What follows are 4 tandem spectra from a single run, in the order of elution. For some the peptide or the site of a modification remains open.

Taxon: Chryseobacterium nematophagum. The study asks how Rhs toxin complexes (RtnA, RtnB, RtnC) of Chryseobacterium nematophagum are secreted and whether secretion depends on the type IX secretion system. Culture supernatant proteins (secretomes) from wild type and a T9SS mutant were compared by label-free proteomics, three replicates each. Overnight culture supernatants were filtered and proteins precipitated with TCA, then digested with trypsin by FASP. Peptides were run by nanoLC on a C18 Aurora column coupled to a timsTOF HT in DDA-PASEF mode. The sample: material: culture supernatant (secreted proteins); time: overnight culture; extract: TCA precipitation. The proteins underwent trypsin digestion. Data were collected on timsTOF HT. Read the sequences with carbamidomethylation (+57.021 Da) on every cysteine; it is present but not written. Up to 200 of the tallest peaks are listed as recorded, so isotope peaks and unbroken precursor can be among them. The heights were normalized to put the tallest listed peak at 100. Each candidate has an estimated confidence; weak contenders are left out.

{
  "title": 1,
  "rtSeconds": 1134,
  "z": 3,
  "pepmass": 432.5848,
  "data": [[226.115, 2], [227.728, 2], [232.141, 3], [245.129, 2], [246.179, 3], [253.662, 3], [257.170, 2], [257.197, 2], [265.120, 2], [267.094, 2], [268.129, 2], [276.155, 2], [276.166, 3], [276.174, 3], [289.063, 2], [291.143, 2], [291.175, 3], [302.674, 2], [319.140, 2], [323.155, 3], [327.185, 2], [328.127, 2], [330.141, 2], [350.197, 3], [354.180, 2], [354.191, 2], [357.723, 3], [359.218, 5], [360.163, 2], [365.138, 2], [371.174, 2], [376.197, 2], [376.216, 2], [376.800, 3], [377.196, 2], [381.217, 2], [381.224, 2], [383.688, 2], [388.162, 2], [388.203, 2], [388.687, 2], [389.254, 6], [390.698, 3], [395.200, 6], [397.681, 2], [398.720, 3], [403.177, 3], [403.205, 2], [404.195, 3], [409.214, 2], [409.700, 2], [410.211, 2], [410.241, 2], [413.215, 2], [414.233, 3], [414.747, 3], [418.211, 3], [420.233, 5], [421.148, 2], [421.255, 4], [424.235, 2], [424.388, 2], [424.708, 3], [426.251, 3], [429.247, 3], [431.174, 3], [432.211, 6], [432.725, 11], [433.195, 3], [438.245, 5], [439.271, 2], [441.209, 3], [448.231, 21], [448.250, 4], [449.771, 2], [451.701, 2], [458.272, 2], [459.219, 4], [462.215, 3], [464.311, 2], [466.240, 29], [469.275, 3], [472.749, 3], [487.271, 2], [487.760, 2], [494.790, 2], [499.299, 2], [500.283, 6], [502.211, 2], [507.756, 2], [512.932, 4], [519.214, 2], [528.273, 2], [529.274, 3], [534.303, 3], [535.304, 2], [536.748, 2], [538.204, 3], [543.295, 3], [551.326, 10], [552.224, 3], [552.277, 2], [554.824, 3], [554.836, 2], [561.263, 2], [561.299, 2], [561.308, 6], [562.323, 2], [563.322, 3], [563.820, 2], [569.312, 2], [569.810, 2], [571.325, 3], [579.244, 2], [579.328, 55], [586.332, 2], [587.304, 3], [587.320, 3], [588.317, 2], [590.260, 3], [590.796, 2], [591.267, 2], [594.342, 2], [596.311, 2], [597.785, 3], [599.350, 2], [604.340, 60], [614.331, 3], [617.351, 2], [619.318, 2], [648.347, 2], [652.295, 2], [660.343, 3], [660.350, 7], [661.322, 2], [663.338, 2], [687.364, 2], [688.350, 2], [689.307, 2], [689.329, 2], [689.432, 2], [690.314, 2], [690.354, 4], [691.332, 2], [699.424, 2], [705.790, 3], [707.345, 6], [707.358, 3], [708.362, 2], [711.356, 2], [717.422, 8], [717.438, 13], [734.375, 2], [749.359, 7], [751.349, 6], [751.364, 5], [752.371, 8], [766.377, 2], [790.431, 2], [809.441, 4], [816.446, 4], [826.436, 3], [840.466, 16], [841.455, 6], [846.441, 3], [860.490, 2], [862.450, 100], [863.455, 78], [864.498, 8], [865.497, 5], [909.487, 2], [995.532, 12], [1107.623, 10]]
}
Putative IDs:
1) GLHSAIISQNKK (very strong, 99%)
Peak labels: 257.197: y2-H2O; 302.674: y5^2; 330.141: SQN internal; 359.218: y6^2; 377.196: b4-H2O; 381.217: b8-H2O^2; 389.254: y3; 395.200: b4; 438.245: a5; 448.231: b5-H2O; 466.240: b5; 494.790: y9^2; 499.299: y4-H2O; 500.283: y4-NH3; 551.326: a6; 561.308: b6-H2O; 563.322: y10^2; 563.820: y10^2+i; 579.328: b6; 586.332: y5-H2O; 587.320: y5-NH3; 604.340: y5; 699.424: y6-H2O; 717.422: y6; 1107.623: y10-H2O

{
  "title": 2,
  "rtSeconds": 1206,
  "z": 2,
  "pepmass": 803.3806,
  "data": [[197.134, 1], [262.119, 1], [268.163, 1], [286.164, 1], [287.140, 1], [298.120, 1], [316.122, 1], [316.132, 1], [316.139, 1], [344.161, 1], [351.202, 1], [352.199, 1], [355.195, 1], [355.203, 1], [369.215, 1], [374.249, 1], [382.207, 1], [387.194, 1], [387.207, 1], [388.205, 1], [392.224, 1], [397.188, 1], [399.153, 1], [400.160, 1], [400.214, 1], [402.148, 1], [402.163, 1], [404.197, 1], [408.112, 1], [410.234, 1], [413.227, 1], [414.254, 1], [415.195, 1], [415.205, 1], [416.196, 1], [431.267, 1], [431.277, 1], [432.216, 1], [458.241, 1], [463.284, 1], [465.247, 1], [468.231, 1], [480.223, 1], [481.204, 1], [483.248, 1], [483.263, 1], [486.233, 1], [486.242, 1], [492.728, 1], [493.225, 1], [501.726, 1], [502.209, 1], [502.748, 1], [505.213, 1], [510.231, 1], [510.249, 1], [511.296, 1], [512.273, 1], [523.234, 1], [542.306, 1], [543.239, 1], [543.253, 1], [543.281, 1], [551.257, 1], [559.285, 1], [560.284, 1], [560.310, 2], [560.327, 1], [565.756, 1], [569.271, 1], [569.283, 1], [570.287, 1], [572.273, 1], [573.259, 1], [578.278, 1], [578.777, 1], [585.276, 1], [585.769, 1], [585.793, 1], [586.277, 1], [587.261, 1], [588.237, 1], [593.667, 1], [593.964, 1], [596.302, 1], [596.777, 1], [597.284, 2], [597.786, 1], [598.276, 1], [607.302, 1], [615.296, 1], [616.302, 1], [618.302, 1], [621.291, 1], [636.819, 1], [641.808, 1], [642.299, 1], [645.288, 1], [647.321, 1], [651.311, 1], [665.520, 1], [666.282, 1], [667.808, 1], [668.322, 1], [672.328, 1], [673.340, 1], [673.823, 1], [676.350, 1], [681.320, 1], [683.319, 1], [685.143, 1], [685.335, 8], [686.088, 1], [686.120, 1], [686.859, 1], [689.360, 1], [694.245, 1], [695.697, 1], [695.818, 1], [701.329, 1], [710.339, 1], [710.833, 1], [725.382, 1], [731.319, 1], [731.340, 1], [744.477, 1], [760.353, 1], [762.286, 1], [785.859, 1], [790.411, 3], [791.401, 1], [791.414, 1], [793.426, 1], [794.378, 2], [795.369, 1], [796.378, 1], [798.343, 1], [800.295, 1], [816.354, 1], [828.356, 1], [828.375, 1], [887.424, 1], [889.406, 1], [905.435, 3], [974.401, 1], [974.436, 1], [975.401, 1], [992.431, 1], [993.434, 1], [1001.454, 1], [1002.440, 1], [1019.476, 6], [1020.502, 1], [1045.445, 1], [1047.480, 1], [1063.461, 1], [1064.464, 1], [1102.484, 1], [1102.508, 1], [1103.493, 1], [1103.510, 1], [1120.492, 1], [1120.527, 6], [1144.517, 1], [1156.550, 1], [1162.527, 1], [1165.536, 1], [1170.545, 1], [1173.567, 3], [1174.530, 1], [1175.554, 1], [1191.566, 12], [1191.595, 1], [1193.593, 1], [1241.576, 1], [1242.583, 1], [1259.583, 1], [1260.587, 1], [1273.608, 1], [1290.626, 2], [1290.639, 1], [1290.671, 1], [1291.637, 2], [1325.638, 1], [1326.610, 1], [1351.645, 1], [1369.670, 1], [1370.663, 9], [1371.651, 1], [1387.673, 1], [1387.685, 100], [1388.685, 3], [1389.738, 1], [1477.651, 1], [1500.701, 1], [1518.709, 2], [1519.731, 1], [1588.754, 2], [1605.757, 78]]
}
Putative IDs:
1) SMPVATNDTEEGRAK (very strong, 99%)
Peak labels: 298.120: b3-H2O; 316.132: b3; 369.215: PVAT internal; 374.249: y3; 387.194: y7-NH3^2; 387.207: a4; 397.188: b4-H2O; 402.163: ATND internal; 414.254: y4-NH3; 415.205: b4; 431.277: y4; 458.241: a5; 468.231: b5-H2O; 486.242: b5; 501.726: y9-NH3^2; 510.249: y9^2; 542.306: y5-H2O; 543.281: y5-NH3; 560.310: y5; 569.271: b6-H2O; 636.819: y12-H2O^2; 672.328: y6-NH3; 673.340: a7; 683.319: b7-H2O; 685.335: y13-H2O^2; 689.360: y6; 701.329: b7; 790.411: y7; 791.414: y7+i; 794.378: parent-H2O^2; 798.343: b8-H2O; 816.354: b8; 887.424: y8-H2O; 905.435: y8; 1001.454: y9-H2O; 1002.440: y9-NH3; 1019.476: y9; 1102.508: y10-H2O; 1103.493: y10-NH3; 1103.510: y10-H2O+i; 1120.527: y10; 1173.567: y11-H2O; 1174.530: y11-NH3; 1191.566: y11; 1273.608: y12-NH3; 1290.626: y12; 1291.637: y12+i; 1369.670: y13-H2O; 1370.663: y13-NH3; 1387.685: y13; 1388.685: y13+i; 1500.701: y14-H2O; 1518.709: y14; 1605.757: parent

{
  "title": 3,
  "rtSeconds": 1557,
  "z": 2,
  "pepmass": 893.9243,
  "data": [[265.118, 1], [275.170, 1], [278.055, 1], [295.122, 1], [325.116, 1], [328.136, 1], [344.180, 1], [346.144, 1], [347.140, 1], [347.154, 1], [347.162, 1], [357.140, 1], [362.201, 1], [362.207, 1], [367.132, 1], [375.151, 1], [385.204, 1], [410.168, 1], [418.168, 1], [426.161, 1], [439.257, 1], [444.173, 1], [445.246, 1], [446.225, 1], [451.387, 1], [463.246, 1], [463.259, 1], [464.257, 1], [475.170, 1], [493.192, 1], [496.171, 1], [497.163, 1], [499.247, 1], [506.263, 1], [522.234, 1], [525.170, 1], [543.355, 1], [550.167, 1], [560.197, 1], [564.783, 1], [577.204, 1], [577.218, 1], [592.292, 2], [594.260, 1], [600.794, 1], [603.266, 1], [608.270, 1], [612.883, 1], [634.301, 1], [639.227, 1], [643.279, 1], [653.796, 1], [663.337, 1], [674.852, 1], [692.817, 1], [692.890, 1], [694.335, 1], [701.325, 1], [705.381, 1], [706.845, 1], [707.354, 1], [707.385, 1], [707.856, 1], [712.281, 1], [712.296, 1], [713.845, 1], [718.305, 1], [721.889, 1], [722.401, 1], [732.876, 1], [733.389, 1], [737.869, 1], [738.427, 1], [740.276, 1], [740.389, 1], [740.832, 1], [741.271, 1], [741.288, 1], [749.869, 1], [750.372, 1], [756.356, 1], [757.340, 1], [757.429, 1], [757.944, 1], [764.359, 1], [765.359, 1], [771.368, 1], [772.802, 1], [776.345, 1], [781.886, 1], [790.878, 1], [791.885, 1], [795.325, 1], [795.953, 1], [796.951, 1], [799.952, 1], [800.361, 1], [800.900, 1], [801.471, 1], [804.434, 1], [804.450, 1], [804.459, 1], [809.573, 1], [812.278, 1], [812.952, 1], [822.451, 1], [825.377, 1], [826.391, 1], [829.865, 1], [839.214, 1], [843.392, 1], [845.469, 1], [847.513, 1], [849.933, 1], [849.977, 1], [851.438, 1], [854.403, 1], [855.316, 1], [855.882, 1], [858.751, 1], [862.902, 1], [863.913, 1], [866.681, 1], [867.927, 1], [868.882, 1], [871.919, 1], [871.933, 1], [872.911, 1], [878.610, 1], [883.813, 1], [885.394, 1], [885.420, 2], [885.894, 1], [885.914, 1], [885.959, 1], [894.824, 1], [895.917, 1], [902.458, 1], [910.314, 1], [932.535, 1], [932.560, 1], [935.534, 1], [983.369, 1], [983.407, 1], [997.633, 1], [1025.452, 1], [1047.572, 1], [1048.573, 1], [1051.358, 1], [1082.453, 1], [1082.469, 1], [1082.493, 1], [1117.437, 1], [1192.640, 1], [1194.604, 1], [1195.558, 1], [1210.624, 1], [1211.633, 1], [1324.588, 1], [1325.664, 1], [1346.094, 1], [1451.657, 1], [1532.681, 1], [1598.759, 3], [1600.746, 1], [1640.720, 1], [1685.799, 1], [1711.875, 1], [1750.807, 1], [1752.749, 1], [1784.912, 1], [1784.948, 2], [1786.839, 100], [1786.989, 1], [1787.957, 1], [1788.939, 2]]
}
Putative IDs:
1) TSGESDYDKVIETSQK (strong, 90%)
Peak labels: 275.170: y2; 347.154: a4; 357.140: b4-H2O; 362.201: y3; 375.151: b4; 444.173: b5-H2O; 445.246: y4-H2O; 446.225: y4-NH3; 463.246: y4; 577.204: b6; 592.292: y5; 653.796: b12-H2O^2; 663.337: y11^2; 705.381: y6; 706.845: y12^2; 712.281: a7; 740.276: b7; 771.368: y13^2; 790.878: y14-H2O^2; 804.450: y7; 843.392: y15^2; 855.316: b8; 885.420: parent-NH3^2; 932.535: y8; 983.407: b9; 1047.572: y9; 1048.573: y9+i; 1082.469: b10; 1192.640: y10-H2O; 1195.558: b11; 1210.624: y10; 1211.633: y10+i; 1324.588: b12; 1325.664: y11; 1598.759: y14; 1640.720: b15; 1685.799: y15; 1786.839: parent

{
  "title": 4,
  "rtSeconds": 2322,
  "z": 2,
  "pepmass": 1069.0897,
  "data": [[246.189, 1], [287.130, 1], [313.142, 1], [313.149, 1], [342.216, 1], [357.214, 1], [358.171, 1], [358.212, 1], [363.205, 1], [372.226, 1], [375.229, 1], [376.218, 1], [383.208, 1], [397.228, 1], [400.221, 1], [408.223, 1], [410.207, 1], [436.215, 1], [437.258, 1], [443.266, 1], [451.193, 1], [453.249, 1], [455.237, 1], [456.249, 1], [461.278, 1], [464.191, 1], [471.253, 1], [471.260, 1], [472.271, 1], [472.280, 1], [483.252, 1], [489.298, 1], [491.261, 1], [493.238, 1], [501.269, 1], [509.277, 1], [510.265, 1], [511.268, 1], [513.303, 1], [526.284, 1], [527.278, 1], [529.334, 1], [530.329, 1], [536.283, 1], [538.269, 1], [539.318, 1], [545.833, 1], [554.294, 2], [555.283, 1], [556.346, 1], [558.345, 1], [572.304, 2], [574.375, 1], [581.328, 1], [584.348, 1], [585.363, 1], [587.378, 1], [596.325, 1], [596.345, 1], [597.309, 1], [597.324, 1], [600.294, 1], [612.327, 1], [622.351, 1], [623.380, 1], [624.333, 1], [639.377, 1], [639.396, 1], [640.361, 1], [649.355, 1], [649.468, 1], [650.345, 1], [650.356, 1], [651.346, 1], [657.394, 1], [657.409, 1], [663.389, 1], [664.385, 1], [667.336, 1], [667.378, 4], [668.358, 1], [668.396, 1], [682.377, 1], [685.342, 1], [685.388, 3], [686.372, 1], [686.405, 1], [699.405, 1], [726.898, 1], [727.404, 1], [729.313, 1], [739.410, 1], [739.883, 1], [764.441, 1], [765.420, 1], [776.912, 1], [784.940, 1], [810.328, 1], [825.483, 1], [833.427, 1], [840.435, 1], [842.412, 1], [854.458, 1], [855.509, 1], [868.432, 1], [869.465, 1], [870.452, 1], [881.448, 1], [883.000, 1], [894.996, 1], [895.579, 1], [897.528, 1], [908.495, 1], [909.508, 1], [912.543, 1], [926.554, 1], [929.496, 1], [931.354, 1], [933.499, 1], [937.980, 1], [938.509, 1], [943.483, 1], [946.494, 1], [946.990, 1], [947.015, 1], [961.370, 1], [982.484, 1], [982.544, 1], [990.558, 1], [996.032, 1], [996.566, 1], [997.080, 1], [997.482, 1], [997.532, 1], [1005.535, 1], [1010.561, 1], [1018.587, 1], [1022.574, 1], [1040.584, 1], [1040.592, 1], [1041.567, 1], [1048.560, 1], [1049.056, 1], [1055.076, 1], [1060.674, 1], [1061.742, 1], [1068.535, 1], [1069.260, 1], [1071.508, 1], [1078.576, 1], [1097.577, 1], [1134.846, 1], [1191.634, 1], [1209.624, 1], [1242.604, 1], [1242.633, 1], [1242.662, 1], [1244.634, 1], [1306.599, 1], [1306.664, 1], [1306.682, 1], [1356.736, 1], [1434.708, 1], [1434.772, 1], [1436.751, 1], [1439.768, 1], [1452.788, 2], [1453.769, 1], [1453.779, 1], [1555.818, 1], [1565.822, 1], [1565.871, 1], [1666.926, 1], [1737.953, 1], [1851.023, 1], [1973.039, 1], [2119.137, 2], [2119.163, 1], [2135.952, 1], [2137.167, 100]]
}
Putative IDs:
1) TGQLATIPISDQGRNPIEVK (weak, 40%)
2) TGQIATIPISDQGRNPIEVK (very weak, 15%)
Peak labels under the best match: 287.130: b3; 357.214: y3-H2O; 372.226: a4; 375.229: y3; 400.221: b4; 453.249: b5-H2O; 471.253: b5; 554.294: b6-H2O; 555.283: b6-NH3; 572.304: b6; 585.363: y5; 657.394: a7; 667.378: b7-H2O; 668.358: b7-NH3; 682.377: y6-NH3; 685.388: b7; 699.405: y6; 726.898: y13^2; 727.404: y13^2+i; 764.441: b8-H2O; 765.420: b8-NH3; 776.912: b15^2; 855.509: y7; 869.465: y16^2; 912.543: y8; 937.980: b18-NH3^2; 946.494: b18^2; 946.990: b18^2+i; 982.544: b10; 996.032: b19^2; 1022.574: y9-H2O; 1040.584: y9; 1097.577: b11; 1242.633: y11; 1434.772: y13-H2O; 1452.788: y13; 1453.779: y13+i; 1565.871: y14; 1666.926: y15; 1737.953: y16; 1851.023: y17; 1973.039: b19-H2O; 2137.167: parent